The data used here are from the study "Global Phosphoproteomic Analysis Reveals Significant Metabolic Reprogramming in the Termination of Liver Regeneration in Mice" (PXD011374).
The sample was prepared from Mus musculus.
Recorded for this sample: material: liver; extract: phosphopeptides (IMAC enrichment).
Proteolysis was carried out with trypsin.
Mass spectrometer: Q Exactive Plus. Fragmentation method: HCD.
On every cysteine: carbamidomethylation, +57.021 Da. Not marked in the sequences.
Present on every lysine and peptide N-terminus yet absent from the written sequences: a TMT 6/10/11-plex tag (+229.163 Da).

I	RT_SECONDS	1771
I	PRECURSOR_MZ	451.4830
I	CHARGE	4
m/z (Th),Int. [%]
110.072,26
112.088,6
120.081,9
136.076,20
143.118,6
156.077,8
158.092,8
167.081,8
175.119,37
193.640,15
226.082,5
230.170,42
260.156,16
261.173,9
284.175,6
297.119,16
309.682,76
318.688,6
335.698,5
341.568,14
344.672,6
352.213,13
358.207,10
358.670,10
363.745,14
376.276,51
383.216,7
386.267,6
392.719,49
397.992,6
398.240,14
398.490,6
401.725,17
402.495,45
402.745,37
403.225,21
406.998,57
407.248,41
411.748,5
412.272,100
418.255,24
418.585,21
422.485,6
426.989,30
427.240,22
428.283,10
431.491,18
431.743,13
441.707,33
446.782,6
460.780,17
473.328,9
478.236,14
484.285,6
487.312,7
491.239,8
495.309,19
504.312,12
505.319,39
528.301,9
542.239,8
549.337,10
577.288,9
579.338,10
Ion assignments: 112.088 immonium R-NH3 | 136.076 immonium Y | 158.092 y1-NH3+ | 175.119 y1+ | 193.640 b1++ | 230.170 tag ion | 309.682 b3-H3PO4++ | 358.207 b4-H3PO4++ | 358.670 b3++ | 363.745 y4++ | 386.267 b1+ | 412.272 y5++ | 426.989 precursor-H3PO4++++ | 427.240 precursor-H3PO4++++ M+1 | 441.707 b5-H3PO4++ | 446.782 y6-H3PO4++ | 495.309 y7-H3PO4++ | 549.337 b2+
Sequence: RYS(+79.97)PS(+79.97)PPPKR, 0.99
Precursor error: -1.0 ppm
Neutral mass: 1801.903 Da
Order not shown by the fragments: P4-S5, P7-K9